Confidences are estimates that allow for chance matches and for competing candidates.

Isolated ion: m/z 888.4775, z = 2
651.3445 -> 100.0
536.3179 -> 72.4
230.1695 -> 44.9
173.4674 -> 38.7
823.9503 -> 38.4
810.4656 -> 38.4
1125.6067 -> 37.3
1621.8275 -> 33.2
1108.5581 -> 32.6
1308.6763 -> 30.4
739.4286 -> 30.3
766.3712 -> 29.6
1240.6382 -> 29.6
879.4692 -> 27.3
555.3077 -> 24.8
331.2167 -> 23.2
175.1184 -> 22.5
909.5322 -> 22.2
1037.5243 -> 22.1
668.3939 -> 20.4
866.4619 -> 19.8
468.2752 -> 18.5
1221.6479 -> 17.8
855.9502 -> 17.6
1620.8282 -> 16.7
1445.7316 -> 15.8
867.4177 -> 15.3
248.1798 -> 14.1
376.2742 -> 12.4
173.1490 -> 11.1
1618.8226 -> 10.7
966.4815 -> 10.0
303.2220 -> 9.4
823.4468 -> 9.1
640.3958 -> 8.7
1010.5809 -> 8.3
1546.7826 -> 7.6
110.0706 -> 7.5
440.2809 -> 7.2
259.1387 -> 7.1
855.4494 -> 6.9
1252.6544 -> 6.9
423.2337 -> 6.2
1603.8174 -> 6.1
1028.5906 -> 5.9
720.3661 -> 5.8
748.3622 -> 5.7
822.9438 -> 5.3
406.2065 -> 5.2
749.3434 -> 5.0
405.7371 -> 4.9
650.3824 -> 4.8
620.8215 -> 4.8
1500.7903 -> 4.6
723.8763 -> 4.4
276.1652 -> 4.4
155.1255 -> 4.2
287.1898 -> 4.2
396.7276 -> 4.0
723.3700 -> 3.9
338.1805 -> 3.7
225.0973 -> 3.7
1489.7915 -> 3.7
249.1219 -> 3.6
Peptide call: (tmt)-THSLAAVTN(deam)DIFTR (confidence 99%)
Modified residues: a TMT 6/10/11-plex tag on the N-terminus and deamidation on N9; Molecular formula: C75[13C]4H127N20[15N]O25; Calculated monoisotopic mass: 1774.9417 Da; Explained intensity: 73%; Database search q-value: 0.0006; Species: Chaetomium thermophilum
Ion assignments:
110.0706 imm. H
175.1184 y(1)
225.0973 internal HS
230.1695 tag ion
249.1219 internal FT
259.1387 y(2)-NH3
276.1652 y(2)
303.2220 a(1)
331.2167 b(1)
338.1805 internal HSL
406.2065 y(3)-NH3
423.2337 y(3)
440.2809 a(2)
468.2752 b(2)
536.3179 y(4)
555.3077 b(3)
620.8215 b(10)^2
640.3958 a(4)
650.3824 b(4)-H2O
651.3445 y(5)
668.3939 b(4)
723.3700 y(13)^2
723.8763 y(13)^2 13C
739.4286 b(5)
748.3622 y(6)-H2O
749.3434 y(6)-NH3
766.3712 y(6)
810.4656 b(6)
867.4177 y(7)
879.4692 p-H2O^2
909.5322 b(7)
966.4815 y(8)
1010.5809 b(8)
1037.5243 y(9)
1108.5581 y(10)
1125.6067 b(9)
1221.6479 y(11)
1240.6382 b(10)
1308.6763 y(12)
1445.7316 y(13)
1500.7903 b(12)

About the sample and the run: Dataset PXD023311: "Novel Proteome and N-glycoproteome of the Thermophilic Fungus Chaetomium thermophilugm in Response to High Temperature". Taxonomy: Thermochaetoides thermophila. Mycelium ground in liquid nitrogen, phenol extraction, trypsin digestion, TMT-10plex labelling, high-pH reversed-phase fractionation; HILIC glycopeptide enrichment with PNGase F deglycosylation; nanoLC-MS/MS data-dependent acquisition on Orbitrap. Conditions of this sample: strain: CGMCC 3.17990; material: mycelium; medium: CCM medium; time: 3 days growth; temperature: 30, 50 and 55 °C mixed in one TMT set; fraction: 2. Protease for the digest: trypsin. The measurements used Q Exactive Plus as the mass spectrometer and HCD for fragmentation.